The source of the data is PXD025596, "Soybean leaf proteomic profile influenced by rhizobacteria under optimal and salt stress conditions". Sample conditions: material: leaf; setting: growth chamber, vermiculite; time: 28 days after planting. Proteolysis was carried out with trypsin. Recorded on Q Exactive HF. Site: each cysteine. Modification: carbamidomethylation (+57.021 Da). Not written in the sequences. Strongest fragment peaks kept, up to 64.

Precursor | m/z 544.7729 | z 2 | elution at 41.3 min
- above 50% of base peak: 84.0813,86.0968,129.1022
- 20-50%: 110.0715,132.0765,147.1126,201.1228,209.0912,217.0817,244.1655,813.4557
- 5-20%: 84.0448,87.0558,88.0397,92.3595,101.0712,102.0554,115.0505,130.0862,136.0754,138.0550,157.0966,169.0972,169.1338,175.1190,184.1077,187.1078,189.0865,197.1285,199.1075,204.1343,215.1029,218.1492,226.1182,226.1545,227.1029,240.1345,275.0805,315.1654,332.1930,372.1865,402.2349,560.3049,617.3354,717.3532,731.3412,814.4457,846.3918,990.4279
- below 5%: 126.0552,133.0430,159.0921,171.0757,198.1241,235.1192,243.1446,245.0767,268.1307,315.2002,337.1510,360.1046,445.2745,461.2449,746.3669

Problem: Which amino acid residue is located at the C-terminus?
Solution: Residue: lysine (K).

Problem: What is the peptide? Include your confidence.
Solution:
1. NKEWESAPK [99%]

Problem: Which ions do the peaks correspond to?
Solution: imm E-H2O (84.0448), imm K-NH3 (84.0813), a1 (87.0558), imm E (102.0554), y1-H2O (129.1022), y1-NH3 (130.0862), y1 (147.1126), imm W (159.0921), b2-NH3 (226.1182), y2-H2O (226.1545), b2 (243.1446), y2 (244.1655), y3 (315.2002), b3 (372.1865), y4 (402.2349), y6 (717.3532), y7 (846.3918)